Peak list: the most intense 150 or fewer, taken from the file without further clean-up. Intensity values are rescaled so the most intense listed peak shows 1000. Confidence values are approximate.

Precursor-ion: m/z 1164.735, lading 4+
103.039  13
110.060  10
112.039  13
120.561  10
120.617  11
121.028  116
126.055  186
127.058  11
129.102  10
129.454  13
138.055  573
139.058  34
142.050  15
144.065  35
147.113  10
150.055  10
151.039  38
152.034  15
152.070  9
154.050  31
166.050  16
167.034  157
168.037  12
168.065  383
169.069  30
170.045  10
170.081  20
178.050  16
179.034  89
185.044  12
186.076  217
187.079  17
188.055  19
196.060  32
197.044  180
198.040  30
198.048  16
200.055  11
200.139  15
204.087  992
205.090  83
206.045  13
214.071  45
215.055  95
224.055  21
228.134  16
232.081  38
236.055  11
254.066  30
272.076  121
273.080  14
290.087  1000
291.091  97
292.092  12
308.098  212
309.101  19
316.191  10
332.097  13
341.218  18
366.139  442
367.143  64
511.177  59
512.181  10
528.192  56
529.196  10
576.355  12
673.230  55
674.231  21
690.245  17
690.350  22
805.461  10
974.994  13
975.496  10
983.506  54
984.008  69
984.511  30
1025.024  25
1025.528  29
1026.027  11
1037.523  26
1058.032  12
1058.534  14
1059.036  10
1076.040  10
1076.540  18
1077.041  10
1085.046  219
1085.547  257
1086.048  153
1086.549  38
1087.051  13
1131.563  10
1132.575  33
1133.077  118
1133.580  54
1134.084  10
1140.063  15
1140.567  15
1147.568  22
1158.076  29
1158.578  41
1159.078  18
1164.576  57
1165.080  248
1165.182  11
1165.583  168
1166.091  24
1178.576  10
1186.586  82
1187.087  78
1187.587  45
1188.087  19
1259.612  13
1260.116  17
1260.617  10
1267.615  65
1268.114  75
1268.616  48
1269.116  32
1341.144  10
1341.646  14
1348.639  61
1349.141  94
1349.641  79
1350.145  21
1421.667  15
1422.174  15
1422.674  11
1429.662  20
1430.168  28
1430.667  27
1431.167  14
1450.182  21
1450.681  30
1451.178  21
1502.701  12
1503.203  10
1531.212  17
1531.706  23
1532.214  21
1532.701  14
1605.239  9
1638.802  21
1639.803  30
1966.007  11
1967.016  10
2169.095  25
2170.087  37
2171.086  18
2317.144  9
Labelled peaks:
- y5, 576.355
- y7, 805.461
- b2, 228.134
- b3, 341.218
- y1-H2O, 129.102
- y12-NH3²⁺, 690.350
- b13-H2O, 1429.662
- a2, 200.139
- ox HexNAc fragment, 138.055
- ox HexNAc fragment, 144.065
- ox HexNAc-2H2O, 168.065
- ox HexNAc-H2O, 186.076
- ox HexNAc, 204.087
- ox NeuGc-H2O, 290.087
- ox NeuGc, 308.098
- ox HexHexNAc, 366.139
- ox Hex2HexNAc, 528.192
- Y0²⁺, 983.506
- Y1²⁺, 1085.046
- Y1+Fuc²⁺, 1158.076
- Y2²⁺, 1186.586
- Y2+Fuc²⁺, 1259.612
- Y3²⁺, 1267.615
- Y4²⁺, 1348.639
- Y0, 1966.007
- Y1, 2169.095
- ox HexNAc fragment isotope, 139.058
- ox HexNAc-2H2O isotope, 169.069
- ox HexNAc-H2O isotope, 187.079
- ox HexNAc isotope, 205.090
- ox NeuGc-H2O isotope, 291.091
- ox NeuGc-H2O 2nd isotope, 292.092
- ox NeuGc isotope, 309.101
- ox HexHexNAc isotope, 367.143
- ox Hex2HexNAc isotope, 529.196
- Y0²⁺ isotope, 984.008
- Y0²⁺ 2nd isotope, 984.511
- Y1²⁺ isotope, 1085.547
- Y1²⁺ 2nd isotope, 1086.048
- Y1²⁺ 3rd isotope, 1086.549
- Y1+Fuc²⁺ isotope, 1158.578
- Y1+Fuc²⁺ 2nd isotope, 1159.078
- Y2²⁺ isotope, 1187.087
- Y2²⁺ 2nd isotope, 1187.587
- Y2²⁺ 3rd isotope, 1188.087
- Y2+Fuc²⁺ isotope, 1260.116
- Y2+Fuc²⁺ 2nd isotope, 1260.617
- Y3²⁺ isotope, 1268.114
- Y3²⁺ 2nd isotope, 1268.616
- Y3²⁺ 3rd isotope, 1269.116
- Y4²⁺ isotope, 1349.141
- Y4²⁺ 2nd isotope, 1349.641
- Y4²⁺ 3rd isotope, 1350.145
- b13-H2O isotope, 1430.667
- Y0 isotope, 1967.016
- Y1 isotope, 2170.087
- Y1 2nd isotope, 2171.086
Leading candidate: NLINDYVSN(+2689.91)QTQGMIKK [fairly confident]
Modifications: an N-glycan of composition HexNAc4Hex5Fuc1NeuGc3 on N9; Formula: C185H303N31O104S; Calculated monoisotopic mass: 4654.9095 Da; Intensity explained: 67%; Backbone bonds with an ion: 4 of 16; Protein's organism: Mus musculus

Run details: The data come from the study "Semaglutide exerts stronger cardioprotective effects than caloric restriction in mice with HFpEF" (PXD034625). The sample was obtained from Mus musculus. The digest was prepared with trypsin. How were the ions fragmented? By HCD.